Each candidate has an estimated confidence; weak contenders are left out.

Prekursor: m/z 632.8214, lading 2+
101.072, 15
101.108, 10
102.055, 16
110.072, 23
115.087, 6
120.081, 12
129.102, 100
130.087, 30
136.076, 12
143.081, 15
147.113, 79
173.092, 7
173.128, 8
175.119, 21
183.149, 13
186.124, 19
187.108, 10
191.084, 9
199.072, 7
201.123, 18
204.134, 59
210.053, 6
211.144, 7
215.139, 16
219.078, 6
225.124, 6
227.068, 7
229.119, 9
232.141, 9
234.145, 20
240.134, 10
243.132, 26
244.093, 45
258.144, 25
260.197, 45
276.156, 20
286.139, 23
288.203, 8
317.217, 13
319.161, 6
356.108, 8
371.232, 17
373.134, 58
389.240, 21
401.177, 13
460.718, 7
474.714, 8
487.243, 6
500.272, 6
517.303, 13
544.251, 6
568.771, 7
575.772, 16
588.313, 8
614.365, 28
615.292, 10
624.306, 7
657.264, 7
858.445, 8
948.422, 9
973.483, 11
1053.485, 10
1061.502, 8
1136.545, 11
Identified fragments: y1 +K (147.113) | y2 +G (204.134) | y3 +L (317.217) | y7 (858.445) | y8 +D (973.483) | y8++ (487.243) | y9 +Y (1136.545) | y9++ (568.771) | b4 (544.251) | b6++ +EQ (401.177) | b7 +F (948.422) | b7++ (474.714) | b8 +L (1061.502) | y1-H2O (129.102) | y1-NH3 (130.087) | y2-H2O (186.124) | y2-NH3 (187.108) | a1 (101.108) | parent-NH3++ (624.306) | imm Q (101.072) | imm E (102.055) | imm H (110.072) | imm F (120.081) | imm Y (136.076)
Assignment: KYDHEQFLGK
How sure: 99%
PTMs: none
Elemental formula: C58H85N15O17
Theoretical neutral mass: 1263.6248 Da
Mass error: +2.7 ppm
Explained intensity: 45%
Bonds covered: 8 of 9
Species: Caenorhabditis elegans
Neutral mass: 1263.628 Da

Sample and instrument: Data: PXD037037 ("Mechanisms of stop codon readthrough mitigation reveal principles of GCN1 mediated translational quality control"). The study's record names Caenorhabditis elegans and Homo sapiens. Digested with trypsin. The fragmentation method was HCD, and the measurements were made on Q Exactive HF.